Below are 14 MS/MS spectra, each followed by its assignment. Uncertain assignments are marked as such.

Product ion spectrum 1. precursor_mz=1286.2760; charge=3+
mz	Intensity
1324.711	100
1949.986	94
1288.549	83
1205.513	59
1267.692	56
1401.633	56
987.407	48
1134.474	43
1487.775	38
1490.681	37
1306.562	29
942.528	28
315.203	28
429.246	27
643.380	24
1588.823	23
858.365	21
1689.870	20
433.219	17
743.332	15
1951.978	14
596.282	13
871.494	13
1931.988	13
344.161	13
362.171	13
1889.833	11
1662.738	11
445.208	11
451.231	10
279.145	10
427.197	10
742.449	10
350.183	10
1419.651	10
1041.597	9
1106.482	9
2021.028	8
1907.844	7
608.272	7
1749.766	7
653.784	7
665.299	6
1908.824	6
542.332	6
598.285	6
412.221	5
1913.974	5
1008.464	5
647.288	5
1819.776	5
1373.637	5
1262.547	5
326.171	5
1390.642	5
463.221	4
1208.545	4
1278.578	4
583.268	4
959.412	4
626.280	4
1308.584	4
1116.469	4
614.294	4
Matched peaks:
y3: 315.203
y4: 429.246
y5: 542.332
y6: 643.380
y7: 742.449
y8: 871.494
y9: 942.528
y10: 1041.597
y12: 1267.692
y13: 1324.711
y14: 1487.775
y15: 1588.823
y16: 1689.870
y18: 1949.986
y19: 2021.028
b2: 279.145
b3: 350.183
b4: 451.231
b5: 614.294
b6: 743.332
b7: 858.365
b8: 987.407
b9: 1134.474
b10: 1205.513
b11: 1306.562
b11(2+): 653.784
b12: 1419.651
b13: 1490.681
b15: 1662.738
b16: 1749.766
b18: 1907.844
y4-NH3: 412.221
y18-H2O: 1931.988
b4-H2O: 433.219
b5-H2O: 596.282
b9-H2O: 1116.469
b11-H2O: 1288.549
b12-H2O: 1401.633
b18-H2O: 1889.833
a8: 959.412
a9: 1106.482
internal PEV: 326.171
internal PYT-H2O: 344.161
internal PYT: 362.171
internal PYTT: 463.221
internal PYTTY: 626.280
Hits:
  [Formyl]-HIATYEDEFATLAGDSSAPYTTYGPEVAEVTINPAK | tentative

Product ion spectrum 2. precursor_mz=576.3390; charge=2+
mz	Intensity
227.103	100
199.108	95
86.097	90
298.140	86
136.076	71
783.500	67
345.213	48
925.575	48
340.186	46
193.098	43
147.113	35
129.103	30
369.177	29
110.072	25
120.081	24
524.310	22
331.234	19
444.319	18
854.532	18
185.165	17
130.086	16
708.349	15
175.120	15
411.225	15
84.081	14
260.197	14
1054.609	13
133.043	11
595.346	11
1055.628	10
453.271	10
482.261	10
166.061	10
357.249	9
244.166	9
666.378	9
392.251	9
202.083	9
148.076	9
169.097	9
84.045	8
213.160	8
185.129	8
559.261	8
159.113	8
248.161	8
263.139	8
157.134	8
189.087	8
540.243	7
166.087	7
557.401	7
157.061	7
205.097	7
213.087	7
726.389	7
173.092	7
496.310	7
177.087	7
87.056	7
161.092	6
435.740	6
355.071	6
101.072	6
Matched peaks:
y1: 147.113
y2: 260.197
y3: 331.234
y4: 444.319
y5: 557.401
y7: 783.500
y7(2+): 392.251
y8: 854.532
y9: 925.575
y10: 1054.609
b2: 227.103
b3: 298.140
b4: 369.177
b7: 708.349
y1-H2O: 129.103
y1-NH3: 130.086
a2: 199.108
internal IA-CO: 157.134
internal AP: 169.097
internal IA: 185.129
internal PEI: 340.186
internal APEI: 411.225
internal PEII: 453.271
internal PEIIA: 524.310
imm(E-H2O): 84.045
imm(K-NH3): 84.081
imm(L/I): 86.097
Hits:
  PEAAPEIIALK | firm
PTMs: none
Chemical formula: C53H90N12O16
Precursor mass error: +3.2 ppm
Source protein: CENP-V/GFA domain-containing protein (SMACR_06573, A0A8S8ZSD7)
Residues: 87-97
Termini: one end was not made by the enzyme

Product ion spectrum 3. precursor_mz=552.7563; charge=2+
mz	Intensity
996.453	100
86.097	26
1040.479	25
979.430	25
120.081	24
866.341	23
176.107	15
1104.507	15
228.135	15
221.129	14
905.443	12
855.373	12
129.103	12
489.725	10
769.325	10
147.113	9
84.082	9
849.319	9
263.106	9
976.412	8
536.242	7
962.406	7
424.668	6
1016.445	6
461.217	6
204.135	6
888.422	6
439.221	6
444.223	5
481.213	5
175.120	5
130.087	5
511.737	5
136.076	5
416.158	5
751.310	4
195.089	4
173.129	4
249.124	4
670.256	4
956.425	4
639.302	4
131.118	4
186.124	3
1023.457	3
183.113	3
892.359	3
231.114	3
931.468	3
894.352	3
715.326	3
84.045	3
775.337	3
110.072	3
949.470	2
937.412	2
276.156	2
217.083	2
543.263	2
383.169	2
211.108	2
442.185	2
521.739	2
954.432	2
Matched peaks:
y1: 147.113
y2: 276.156
y3: 439.221
y5: 639.302
y7: 855.373
y8: 956.425
b2: 249.124
b5: 536.242
y1-H2O: 129.103
y1-NH3: 130.087
y6-NH3: 751.310
b2-H2O: 231.114
a2: 221.129
imm(E-H2O): 84.045
imm(K-NH3): 84.082
imm(F): 120.081
imm(Y): 136.076
Hits:
  FTSEAEYEK at M+1 | good
PTMs: none
Chemical formula: C49H70N10O19
Source protein: Pyrimidine-specific carbamoyl phosphate synthase-aspartate carbamoyl transferase (SMACR_00930, A0A8S8ZWV7)
Residues: 1760-1768

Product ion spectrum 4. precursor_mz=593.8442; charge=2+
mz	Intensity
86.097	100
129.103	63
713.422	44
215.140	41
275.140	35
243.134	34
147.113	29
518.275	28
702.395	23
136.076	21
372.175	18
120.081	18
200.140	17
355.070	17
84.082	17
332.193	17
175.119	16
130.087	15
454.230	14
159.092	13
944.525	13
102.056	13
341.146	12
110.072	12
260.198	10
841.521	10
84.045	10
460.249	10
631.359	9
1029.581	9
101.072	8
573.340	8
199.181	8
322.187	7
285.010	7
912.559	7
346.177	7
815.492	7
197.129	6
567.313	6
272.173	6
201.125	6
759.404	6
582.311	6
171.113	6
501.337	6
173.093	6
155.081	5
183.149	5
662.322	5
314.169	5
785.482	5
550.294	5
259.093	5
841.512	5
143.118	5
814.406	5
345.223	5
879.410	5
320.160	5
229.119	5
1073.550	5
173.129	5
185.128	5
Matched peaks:
y1: 147.113
y2: 260.198
y4: 501.337
y6: 713.422
y7: 841.512
y8: 912.559
b2: 275.140
b3: 346.177
b7: 814.406
y1-H2O: 129.103
y1-NH3: 130.087
internal PDQ: 341.146
internal PDQL: 454.230
internal PDQLI: 567.313
imm(Q-NH3): 84.045
imm(K-NH3): 84.082
imm(L/I): 86.097
imm(Q): 101.072
imm(F): 120.081
Hits:
  [Formyl]-FVAKPDQLIK | good
PTMs: formylation on the N-terminus
Chemical formula: C56H91N13O15
Precursor mass error: -1.6 ppm
Source protein: ATP citrate synthase (acl2, A0A8S8ZNP2)
Residues: 74-83

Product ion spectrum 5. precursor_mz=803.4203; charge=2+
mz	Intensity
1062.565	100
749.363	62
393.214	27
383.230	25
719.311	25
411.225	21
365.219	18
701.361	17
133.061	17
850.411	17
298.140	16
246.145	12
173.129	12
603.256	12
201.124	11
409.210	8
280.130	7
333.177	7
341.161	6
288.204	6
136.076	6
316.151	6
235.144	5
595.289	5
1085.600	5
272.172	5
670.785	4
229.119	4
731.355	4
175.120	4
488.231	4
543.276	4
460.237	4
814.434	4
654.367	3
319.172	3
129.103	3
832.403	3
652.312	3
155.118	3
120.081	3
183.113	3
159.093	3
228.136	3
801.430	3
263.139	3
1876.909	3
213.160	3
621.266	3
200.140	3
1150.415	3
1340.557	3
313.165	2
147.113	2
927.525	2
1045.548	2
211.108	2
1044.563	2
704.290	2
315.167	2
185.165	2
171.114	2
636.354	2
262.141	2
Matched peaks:
y1: 175.120
y3: 319.172
y7: 701.361
y8: 814.434
y9: 927.525
y11: 1085.600
b2: 263.139
a2: 235.144
imm(Y): 136.076
Hits:
  YVEQGTLIPLGDGSR at M+1 | fair

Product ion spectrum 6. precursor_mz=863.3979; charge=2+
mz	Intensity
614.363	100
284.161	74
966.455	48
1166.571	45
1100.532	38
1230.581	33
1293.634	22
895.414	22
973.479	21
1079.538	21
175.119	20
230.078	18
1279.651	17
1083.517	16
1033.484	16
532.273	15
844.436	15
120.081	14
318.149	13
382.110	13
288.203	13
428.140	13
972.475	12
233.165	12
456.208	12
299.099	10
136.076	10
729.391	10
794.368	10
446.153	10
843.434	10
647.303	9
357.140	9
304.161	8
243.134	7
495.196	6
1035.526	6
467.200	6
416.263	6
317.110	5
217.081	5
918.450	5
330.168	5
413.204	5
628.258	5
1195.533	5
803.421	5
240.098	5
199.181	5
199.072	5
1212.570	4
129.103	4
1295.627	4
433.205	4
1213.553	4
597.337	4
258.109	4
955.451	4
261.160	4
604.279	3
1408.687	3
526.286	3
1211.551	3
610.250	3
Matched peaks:
y1: 175.119
y2: 304.161
y3: 433.205
y4: 532.273
y5: 647.303
y6: 794.368
y7: 895.414
y8: 966.455
y9: 1079.538
y10: 1166.571
y11: 1279.651
y12: 1408.687
b2: 230.078
b3: 317.110
b4: 446.153
b3-H2O: 299.099
b4-H2O: 428.140
b6-H2O: 628.258
internal SEL: 330.168
imm(F): 120.081
Hits:
  NDSELSIATFDVEER at M+1 | firm
PTMs: none
Chemical formula: C72H113N19O30
Source protein: Nitrite reductase [NAD(P)H] (SMACR_03842, A0A8S9A529)
Residues: 868-882

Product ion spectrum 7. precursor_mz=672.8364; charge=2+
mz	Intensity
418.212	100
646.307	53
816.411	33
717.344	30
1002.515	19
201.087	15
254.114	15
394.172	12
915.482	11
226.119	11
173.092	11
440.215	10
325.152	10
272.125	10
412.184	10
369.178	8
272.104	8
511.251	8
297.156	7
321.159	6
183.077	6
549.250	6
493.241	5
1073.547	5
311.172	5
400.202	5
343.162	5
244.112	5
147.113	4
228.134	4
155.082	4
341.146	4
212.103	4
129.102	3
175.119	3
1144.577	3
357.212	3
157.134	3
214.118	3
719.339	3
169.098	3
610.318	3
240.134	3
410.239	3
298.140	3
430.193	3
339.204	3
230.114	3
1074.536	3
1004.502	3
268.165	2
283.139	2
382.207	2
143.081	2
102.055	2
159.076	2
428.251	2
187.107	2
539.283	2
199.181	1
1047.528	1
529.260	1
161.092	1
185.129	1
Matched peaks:
y1: 147.113
y2: 321.159
y3: 418.212
y4: 549.250
y5: 646.307
y6: 717.344
y7: 816.411
y8: 915.482
y9: 1002.515
y10: 1073.547
y11: 1144.577
b2: 201.087
b3: 272.125
b4: 343.162
b5: 430.193
b6: 529.260
y1-H2O: 129.102
y3-H2O: 400.202
b2-H2O: 183.077
b3-H2O: 254.114
b4-H2O: 325.152
b5-H2O: 412.184
b6-H2O: 511.251
b7-H2O: 610.318
a1: 102.055
a2: 173.092
internal AA: 143.081
internal AS: 159.076
internal AP: 169.098
internal SV: 187.107
internal AAS-H2O: 212.103
internal AAA: 214.118
internal AAS: 230.114
internal VAP: 268.165
internal ASVV: 357.212
Hits:
  EAAASVVAPMPC[Propionamide]K | good
PTMs: propionamide on C12
Chemical formula: C57H97N15O18S2
Precursor mass error: +0.4 ppm
Source protein: Uncharacterized protein (SMACR_01282, A0A8S8ZXI4)
Residues: 666-678

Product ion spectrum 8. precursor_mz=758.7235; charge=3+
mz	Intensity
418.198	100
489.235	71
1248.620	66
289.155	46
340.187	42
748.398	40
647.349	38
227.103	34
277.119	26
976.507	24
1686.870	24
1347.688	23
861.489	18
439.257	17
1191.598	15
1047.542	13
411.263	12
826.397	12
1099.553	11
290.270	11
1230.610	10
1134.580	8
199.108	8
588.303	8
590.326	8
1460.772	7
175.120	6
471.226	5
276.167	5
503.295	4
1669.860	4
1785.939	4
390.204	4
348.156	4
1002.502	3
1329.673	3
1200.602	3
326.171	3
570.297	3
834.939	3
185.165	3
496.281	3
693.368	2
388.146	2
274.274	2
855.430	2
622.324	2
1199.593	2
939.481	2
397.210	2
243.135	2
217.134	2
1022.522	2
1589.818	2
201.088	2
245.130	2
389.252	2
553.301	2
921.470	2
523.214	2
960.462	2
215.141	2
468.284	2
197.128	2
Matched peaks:
y1: 175.120
y2: 276.167
y3: 389.252
y4: 503.295
y5: 590.326
y6: 647.349
y7: 748.398
y9: 976.507
y10: 1047.542
y11: 1134.580
y12: 1191.598
y13: 1248.620
y14: 1347.688
y15: 1460.772
y16: 1589.818
y17: 1686.870
y18: 1785.939
b2: 289.155
b3: 418.198
b4: 489.235
b5: 588.303
y13-H2O: 1230.610
y14-H2O: 1329.673
y17-H2O(2+): 834.939
b4-H2O: 471.226
b5-H2O: 570.297
a3: 390.204
internal VP: 197.128
internal PE-CO: 199.108
internal EA: 201.088
internal LT: 215.141
internal PE: 227.103
internal EL: 243.135
internal FE: 277.119
internal VPE: 326.171
internal PEL: 340.187
internal FEA: 348.156
internal EAVP: 397.210
internal VPEL: 439.257
internal PELVG: 496.281
internal PELVGG: 553.301
Hits:
  [Formyl]-IFEAVPELVGGSADLTGSNLTR | good
PTMs: formylation on the N-terminus
Chemical formula: C99H160N26O35
Precursor mass error: -2.3 ppm
Source protein: Transketolase (SMACR_04018, A0A8S8ZPE7)
Residues: 370-391

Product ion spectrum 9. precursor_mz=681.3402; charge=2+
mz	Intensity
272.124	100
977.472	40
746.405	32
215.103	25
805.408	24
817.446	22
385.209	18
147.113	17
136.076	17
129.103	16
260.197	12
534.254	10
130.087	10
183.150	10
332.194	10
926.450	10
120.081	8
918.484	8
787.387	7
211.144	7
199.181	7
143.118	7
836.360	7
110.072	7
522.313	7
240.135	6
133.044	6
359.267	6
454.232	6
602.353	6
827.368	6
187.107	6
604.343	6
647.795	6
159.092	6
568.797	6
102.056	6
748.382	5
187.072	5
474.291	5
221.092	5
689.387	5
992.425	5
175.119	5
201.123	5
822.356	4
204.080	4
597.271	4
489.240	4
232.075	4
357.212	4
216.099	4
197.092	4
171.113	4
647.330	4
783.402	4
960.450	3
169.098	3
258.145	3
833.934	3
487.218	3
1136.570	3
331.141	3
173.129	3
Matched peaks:
y1: 147.113
y2: 260.197
y3: 359.267
y4: 474.291
y6: 602.353
y7: 689.387
y8: 746.405
y9: 817.446
y10: 977.472
y10(2+): 489.240
b2: 215.103
b3: 272.124
b4: 385.209
y1-H2O: 129.103
y1-NH3: 130.087
y10-NH3: 960.450
b2-H2O: 197.092
a2: 187.107
a4: 357.212
internal GI-CO: 143.118
internal GI: 171.113
internal AD: 187.072
internal C[Carbamidomethyl]A-CO: 204.080
internal AGS: 216.099
internal C[Carbamidomethyl]A: 232.075
imm(C(cam)): 133.044
Hits:
  [Formyl]-SVGIC[Carbamidomethyl]AGSGADVLK | fair
  S[Formyl]VGIC[Carbamidomethyl]AGSGADVLK | speculative
Source protein: Uncharacterized protein (SMACR_06411, A0A8S8ZEP7)
Residues: 255-268

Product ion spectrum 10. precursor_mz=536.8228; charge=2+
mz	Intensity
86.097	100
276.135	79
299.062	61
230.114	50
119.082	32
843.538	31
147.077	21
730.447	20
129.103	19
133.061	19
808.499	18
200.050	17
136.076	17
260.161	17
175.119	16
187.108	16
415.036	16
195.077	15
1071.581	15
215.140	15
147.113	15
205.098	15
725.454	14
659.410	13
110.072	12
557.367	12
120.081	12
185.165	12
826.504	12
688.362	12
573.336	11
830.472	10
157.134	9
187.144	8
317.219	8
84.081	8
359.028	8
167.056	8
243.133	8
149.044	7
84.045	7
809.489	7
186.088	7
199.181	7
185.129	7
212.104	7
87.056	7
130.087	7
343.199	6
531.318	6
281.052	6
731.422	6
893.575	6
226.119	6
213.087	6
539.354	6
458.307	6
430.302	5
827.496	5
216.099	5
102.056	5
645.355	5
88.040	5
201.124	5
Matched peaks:
y1: 147.113
y3: 317.219
y4: 430.302
y6: 659.410
y7: 730.447
y8: 843.538
b2: 230.114
b3: 343.199
y1-H2O: 129.103
y1-NH3: 130.087
y8-NH3: 826.504
b2-H2O: 212.104
b2-NH3: 213.087
imm(Q-NH3): 84.045
imm(K-NH3): 84.081
imm(L/I): 86.097
Hits:
  TQLATQLGIK | firm
PTMs: none
Chemical formula: C47H85N13O15
Precursor mass error: +2.1 ppm
Source protein: Tyrosine specific protein phosphatases domain-containing protein (SMACR_02700, A0A8S9A808)
Residues: 95-104

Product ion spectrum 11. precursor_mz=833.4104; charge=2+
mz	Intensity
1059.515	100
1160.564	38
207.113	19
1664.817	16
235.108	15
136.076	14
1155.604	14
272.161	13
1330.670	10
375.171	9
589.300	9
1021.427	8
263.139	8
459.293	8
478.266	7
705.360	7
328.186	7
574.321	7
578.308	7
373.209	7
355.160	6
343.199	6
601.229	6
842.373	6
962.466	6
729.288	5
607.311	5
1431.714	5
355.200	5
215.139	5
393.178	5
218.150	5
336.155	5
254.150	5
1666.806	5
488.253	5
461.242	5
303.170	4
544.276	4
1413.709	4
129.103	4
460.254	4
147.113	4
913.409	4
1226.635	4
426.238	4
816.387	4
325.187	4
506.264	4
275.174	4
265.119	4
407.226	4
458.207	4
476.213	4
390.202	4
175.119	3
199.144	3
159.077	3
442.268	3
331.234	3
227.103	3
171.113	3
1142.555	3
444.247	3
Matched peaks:
y1: 147.113
y2: 218.150
y3: 331.234
y4: 459.293
y5: 574.321
y6: 705.360
y8: 962.466
y9: 1059.515
y10: 1160.564
y12: 1330.670
y13: 1431.714
b2: 235.108
b3: 336.155
b4: 393.178
b5: 506.264
b6: 607.311
y1-H2O: 129.103
y4-NH3: 442.268
y7-NH3: 816.387
y10-H2O: 1142.555
y13-H2O: 1413.709
b4-H2O: 375.171
b5-H2O: 488.253
b6-H2O: 589.300
a2: 207.113
a5: 478.266
internal TG: 159.077
internal GL: 171.113
internal LT: 215.139
internal PE: 227.103
internal TGL-H2O: 254.150
internal YT: 265.119
internal TGL: 272.161
internal PEQ: 355.160
internal TGLT: 373.209
internal PEQMD: 601.229
internal PEQMDQ: 729.288
imm(Y): 136.076
Hits:
  AYTGLTPEQMDQLAK | firm
PTMs: none
Chemical formula: C72H116N18O25S
Precursor mass error: -1.0 ppm
Source protein: Aspartate aminotransferase (SMACR_08142, A0A8S8ZH96)
Residues: 383-397
Termini: one end was not made by the enzyme

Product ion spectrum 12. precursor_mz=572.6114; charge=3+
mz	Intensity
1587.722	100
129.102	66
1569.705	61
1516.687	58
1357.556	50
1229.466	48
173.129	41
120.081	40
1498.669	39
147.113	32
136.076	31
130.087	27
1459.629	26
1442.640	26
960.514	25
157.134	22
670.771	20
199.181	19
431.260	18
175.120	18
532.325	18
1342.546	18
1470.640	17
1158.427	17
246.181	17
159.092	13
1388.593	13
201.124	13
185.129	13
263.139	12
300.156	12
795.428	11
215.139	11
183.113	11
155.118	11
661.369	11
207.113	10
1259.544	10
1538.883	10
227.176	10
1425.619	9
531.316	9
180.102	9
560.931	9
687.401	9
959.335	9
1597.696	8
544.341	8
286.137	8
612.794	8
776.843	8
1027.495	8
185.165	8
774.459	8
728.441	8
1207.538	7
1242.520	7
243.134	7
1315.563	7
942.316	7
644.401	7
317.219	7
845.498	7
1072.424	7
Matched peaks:
y1: 147.113
y2: 246.181
y5: 531.316
y6: 644.401
y11(2+): 612.794
y13: 1516.687
y14: 1587.722
b8: 959.335
b9: 1072.424
b11: 1242.520
b12: 1357.556
b13: 1470.640
b14: 1569.705
y1-H2O: 129.102
y1-NH3: 130.087
y11-NH3: 1207.538
y13-H2O: 1498.669
b2-NH3: 183.113
b8-NH3: 942.316
b12-NH3(2+): 670.771
b14-NH3(2+): 776.843
a13: 1442.640
internal LL-CO: 199.181
internal LL: 227.176
imm(Y): 136.076
Hits:
  KAYEEANDLLGDIVK and a calcium ion in place of two protons (+37.947 Da), position not fixed by the fragments | good
Source protein: Pyruvate carboxylase (SMACR_05967, A0A8S8ZUM7)
Residues: 862-876

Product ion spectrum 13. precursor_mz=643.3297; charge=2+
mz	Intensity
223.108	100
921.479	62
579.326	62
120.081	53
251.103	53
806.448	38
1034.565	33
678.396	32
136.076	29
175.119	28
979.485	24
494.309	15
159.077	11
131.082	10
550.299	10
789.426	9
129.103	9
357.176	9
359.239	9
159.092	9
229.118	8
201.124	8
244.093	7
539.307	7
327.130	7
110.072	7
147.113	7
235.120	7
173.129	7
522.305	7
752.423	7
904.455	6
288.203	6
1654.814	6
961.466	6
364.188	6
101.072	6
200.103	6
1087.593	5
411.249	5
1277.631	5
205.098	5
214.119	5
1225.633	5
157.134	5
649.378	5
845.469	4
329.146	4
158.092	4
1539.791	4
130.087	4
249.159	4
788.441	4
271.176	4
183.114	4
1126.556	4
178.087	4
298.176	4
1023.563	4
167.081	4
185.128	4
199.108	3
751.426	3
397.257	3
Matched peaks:
y1: 175.119
y2: 288.203
y3: 359.239
y4: 522.305
y5: 579.326
y6: 678.396
y7: 806.448
y8: 921.479
y9: 1034.565
b2: 251.103
b3: 364.188
y1-NH3: 158.092
y2-NH3: 271.176
y7-NH3: 789.426
y8-NH3: 904.455
a2: 223.108
internal AL-CO: 157.134
internal AL: 185.128
internal LD-CO: 201.124
internal LD: 229.118
internal DQ: 244.093
internal LDQ: 357.176
imm(Q): 101.072
imm(Y): 136.076
Hits:
  SYLDQVGYALR at M+1 | firm
PTMs: none
Chemical formula: C58H89N15O18

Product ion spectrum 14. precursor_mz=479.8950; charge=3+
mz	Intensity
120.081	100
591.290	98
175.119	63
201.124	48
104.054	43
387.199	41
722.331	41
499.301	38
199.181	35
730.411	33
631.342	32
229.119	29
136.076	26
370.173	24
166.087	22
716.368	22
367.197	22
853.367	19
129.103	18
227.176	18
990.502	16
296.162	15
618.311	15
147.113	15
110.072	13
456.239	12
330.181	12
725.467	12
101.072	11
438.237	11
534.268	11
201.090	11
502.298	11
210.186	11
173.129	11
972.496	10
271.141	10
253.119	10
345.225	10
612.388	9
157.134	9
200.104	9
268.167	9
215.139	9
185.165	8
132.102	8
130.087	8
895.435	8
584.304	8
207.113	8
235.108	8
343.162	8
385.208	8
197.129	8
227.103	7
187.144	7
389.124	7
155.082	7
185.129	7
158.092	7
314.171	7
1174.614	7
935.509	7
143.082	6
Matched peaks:
y1: 175.119
y3: 387.199
y4: 534.268
y5: 591.290
y6: 722.331
y7: 853.367
b2: 201.090
b3: 314.171
b4: 385.208
b6: 584.304
y1-NH3: 158.092
y3-NH3: 370.173
b3-H2O: 296.162
b4-H2O: 367.197
b5-H2O: 438.237
internal AA: 143.082
internal AI-CO: 157.134
internal AI: 185.129
internal AQ: 200.104
internal AAQ: 271.141
imm(Q): 101.072
imm(M): 104.054
imm(F): 120.081
Hits:
  EAIAAQMMGFPDR at M+1 | firm
PTMs: none
Chemical formula: C61H97N17O19S2
Source protein: Cyanate hydratase (cyn1, A0A8S9A359)
Residues: 77-89

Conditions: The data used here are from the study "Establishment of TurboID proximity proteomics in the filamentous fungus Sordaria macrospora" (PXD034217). Material from Sordaria macrospora was analysed. Digestion: trypsin. What were the spectra measured on? Q Exactive HF. Fragment m/z values are singly charged equivalents where a charge could be assigned, and as recorded otherwise.